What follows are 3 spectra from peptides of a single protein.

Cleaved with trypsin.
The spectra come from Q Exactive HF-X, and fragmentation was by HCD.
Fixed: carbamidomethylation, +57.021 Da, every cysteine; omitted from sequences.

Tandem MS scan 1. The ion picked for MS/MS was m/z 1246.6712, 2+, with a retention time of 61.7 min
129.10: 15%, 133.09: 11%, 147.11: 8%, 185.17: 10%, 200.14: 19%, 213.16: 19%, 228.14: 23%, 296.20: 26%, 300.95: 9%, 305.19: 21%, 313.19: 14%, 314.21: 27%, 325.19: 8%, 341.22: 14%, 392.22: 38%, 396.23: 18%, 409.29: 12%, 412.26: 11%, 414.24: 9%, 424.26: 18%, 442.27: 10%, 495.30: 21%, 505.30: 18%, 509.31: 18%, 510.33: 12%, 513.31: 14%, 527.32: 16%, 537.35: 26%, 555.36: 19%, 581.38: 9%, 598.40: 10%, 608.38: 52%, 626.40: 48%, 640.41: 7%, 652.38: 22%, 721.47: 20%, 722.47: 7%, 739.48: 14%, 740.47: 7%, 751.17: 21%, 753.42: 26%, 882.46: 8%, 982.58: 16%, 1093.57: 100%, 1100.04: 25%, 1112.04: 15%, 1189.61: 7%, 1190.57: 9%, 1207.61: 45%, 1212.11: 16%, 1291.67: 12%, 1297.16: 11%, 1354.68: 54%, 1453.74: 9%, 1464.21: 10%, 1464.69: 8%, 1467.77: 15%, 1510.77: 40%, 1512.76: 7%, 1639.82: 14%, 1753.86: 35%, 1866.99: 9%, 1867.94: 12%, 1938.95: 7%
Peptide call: VLTLGAAINEGVFNPNETFLSGTK (firm, 99%)
Ions assigned: 147.11 y1; 305.19 y3; 392.22 y4; 505.30 y5; 652.38 y6; 753.42 y7; 882.46 y8; 1093.57 y10; 1207.61 y11; 1354.68 y12; 1453.74 y13; 1510.77 y14; 1639.82 y15; 1753.86 y16; 213.16 b2; 314.21 b3; 555.36 b6; 626.40 b7; 739.48 b8; 129.10 y1-H2O; 1189.61 y11-H2O; 1190.57 y11-NH3; 296.20 b3-H2O; 409.29 b4-H2O; 537.35 b6-H2O; 608.38 b7-H2O; 721.47 b8-H2O; 185.17 a2; 598.40 a7; 200.14 internal IN-CO; 228.14 internal IN; 313.19 internal LGAA

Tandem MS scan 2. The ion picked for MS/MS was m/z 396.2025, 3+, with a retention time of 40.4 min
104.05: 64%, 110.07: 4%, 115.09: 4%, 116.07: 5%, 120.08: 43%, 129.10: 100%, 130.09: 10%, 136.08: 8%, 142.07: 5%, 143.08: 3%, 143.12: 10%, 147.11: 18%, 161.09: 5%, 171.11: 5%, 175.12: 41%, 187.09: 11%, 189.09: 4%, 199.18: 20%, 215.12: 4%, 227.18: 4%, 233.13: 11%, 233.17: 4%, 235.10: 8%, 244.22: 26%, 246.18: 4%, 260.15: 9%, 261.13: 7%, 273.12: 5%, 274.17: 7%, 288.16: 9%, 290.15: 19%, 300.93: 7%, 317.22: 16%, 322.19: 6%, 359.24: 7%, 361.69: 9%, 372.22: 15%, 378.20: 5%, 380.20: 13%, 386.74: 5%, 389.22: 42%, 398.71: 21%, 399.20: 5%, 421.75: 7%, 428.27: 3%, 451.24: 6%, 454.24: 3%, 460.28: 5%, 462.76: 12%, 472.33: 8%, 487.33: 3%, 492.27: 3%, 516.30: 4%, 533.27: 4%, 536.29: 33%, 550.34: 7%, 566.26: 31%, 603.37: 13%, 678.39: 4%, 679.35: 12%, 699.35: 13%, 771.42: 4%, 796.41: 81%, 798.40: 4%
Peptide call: MMKPYFVDR (firm, 99%)
Ions assigned: 175.12 y1; 290.15 y2; 389.22 y3; 536.29 y4; 699.35 y5; 796.41 y6; 398.71 y6(2+); 462.76 y7(2+); 273.12 y2-NH3; 454.24 y7-NH3(2+); 187.09 b3-H2O(2+); 235.10 a2; 233.13 internal PY-CO; 260.15 internal MK; 261.13 internal PY; 104.05 immonium M; 120.08 immonium F; 136.08 immonium Y

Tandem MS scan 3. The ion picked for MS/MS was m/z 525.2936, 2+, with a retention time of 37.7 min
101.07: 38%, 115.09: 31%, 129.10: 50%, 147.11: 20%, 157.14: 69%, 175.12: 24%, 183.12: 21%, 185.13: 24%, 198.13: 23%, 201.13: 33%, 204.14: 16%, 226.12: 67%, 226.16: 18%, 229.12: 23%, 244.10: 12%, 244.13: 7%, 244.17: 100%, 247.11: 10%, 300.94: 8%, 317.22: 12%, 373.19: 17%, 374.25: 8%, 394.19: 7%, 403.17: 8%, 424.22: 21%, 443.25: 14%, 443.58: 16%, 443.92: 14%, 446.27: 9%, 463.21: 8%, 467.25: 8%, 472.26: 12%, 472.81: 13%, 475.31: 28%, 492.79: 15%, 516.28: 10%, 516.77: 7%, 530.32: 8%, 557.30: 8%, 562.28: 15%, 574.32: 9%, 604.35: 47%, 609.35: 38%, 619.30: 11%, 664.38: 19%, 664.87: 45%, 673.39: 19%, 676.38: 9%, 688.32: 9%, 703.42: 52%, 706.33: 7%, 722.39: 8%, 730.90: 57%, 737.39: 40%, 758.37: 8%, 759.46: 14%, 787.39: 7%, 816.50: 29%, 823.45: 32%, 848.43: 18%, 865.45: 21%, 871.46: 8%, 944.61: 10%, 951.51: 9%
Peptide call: ALQYQELGK (firm, 99%)
Ions assigned: 147.11 y1; 204.14 y2; 317.22 y3; 446.27 y4; 574.32 y5; 737.39 y6; 865.45 y7; 185.13 b2; 129.10 y1-H2O; 557.30 y5-NH3; 848.43 y7-NH3; 424.22 y7-H2O(2+); 157.14 a2; 516.77 precursor-NH3(2+); 101.07 immonium Q

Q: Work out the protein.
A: Penicillin-binding transpeptidase domain-containing protein (RAK27_15890, A0AAW9JX02, Carnobacterium maltaromaticum).

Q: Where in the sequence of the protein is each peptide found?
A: VLTLGAAINEGVFNPNETFLSGTK (333-356), MMKPYFVDR (463-471), ALQYQELGK (597-605).

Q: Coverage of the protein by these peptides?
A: Covered residues: 42/729 (6%).